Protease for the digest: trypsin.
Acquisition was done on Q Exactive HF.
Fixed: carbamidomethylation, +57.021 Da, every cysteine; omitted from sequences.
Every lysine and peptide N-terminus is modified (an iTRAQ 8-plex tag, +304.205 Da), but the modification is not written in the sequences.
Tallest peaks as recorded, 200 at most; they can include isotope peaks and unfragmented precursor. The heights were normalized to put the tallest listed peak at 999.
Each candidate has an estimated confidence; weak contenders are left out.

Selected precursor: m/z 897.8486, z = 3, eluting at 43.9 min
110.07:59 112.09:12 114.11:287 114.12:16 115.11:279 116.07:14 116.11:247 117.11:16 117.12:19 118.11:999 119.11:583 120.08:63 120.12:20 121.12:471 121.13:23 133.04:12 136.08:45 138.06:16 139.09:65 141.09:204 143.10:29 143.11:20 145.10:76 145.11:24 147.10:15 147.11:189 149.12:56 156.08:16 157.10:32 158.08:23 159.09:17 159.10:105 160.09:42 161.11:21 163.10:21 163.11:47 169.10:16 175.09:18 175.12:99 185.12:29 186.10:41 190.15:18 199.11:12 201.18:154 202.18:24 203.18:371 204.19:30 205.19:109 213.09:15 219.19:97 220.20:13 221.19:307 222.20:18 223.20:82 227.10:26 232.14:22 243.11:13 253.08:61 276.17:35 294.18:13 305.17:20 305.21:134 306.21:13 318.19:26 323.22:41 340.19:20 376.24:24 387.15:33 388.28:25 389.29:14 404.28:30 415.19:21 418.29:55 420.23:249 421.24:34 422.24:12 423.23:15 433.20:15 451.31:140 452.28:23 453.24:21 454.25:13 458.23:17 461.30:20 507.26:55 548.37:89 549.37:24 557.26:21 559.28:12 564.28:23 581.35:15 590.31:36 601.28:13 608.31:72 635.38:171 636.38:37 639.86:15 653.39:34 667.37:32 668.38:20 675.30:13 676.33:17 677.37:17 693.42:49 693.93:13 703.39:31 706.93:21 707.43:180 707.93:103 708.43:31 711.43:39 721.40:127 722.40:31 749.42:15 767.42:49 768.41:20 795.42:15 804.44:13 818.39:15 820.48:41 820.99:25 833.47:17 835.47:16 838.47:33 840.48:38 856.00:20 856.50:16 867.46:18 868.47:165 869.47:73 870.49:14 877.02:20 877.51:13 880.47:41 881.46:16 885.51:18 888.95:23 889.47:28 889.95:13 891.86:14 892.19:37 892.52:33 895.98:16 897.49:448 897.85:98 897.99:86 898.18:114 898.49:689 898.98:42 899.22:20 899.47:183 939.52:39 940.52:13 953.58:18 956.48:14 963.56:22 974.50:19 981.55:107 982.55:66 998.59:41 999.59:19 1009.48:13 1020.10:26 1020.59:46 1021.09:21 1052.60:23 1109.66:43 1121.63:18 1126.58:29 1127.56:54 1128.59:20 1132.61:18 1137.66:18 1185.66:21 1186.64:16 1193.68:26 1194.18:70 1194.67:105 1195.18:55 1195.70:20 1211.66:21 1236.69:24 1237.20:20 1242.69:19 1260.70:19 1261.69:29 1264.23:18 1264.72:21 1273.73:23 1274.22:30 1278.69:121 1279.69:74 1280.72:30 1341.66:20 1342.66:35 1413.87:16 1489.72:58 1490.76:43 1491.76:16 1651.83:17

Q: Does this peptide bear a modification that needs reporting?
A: Yes, this peptide has oxidation on W14.

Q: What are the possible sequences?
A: DSTLFIKPELTANW[+15.9949]K
Confidence: 0.90

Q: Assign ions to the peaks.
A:
reporter ion 114.11
reporter ion 114.12
reporter ion 115.11
reporter ion 116.11
reporter ion 117.11
reporter ion 117.12
reporter ion 118.11
reporter ion 119.11
reporter ion 120.12
reporter ion 121.12
immonium W 159.09
int PEL 340.19
b1 420.23
b1 M+1 421.24
b1 M+2 422.24
y1 451.31
b2 507.26
b3-H2O 590.31
b3 608.31
y2-H2O 635.38
y2-H2O M+1 636.38
y8 2+ 639.86
y2 653.39
b4-H2O 703.39
b7 2+ 707.43
b7 2+ M+1 707.93
b7 2+ M+2 708.43
b4 721.40
b4 M+1 722.40
y3-H2O 749.42
y3 767.42
b9 2+ 820.48
b9 2+ M+1 820.99
y4 838.47
y9 2+ 856.00
y9 2+ M+1 856.50
b5 868.47
b5 M+1 869.47
b10 2+ 877.02
precursor-H2O 3+ 891.86
precursor-NH3 3+ 892.19
precursor-NH3 3+ M+1 892.52
precursor 3+ 897.85
precursor 3+ M+1 898.18
y5 939.52
y5 M+1 940.52
b6-H2O 963.56
b6 981.55
b6 M+1 982.55
b13 2+ 1020.10
b13 2+ M+1 1020.59
b13 2+ M+2 1021.09
y6 1052.60
y8-H2O 1260.70
y8-NH3 1261.69
y8 1278.69
y8 M+1 1279.69
b7 1413.87